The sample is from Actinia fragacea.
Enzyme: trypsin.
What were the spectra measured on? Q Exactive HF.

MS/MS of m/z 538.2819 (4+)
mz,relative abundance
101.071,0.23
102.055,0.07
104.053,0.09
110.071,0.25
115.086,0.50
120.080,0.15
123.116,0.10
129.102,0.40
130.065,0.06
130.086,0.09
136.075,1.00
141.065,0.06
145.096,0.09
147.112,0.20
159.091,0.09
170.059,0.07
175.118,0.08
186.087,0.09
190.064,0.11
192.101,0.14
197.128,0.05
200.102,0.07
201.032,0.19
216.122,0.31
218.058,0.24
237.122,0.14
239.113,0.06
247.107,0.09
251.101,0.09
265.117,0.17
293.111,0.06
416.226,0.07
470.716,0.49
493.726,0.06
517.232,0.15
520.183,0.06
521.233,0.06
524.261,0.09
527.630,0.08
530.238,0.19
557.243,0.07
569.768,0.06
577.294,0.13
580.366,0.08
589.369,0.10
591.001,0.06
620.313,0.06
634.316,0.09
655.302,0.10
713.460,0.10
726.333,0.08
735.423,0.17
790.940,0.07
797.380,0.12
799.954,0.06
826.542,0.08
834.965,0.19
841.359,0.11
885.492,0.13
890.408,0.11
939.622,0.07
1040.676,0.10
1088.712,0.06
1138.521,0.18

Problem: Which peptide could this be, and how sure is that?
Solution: GC(+57.02)YTAQYEHTILLRPTVK
How sure: very strong, 99%

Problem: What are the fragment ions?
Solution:
  136.075 imm Y
  129.102 y1-H2O
  110.071 imm H
  218.058 b2
  101.071 imm Q
  147.112 y1
  834.965 y14++
  735.423 y12++
  885.492 y15++
  190.064 a2
  589.369 y10++
  713.460 y6
  1040.676 y9
  130.086 y1-NH3
  826.542 y7
  580.366 y10-H2O++
  790.940 y13-NH3++
  102.055 imm E
  939.622 y8

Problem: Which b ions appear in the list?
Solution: b2.

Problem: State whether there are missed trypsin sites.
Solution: Zero.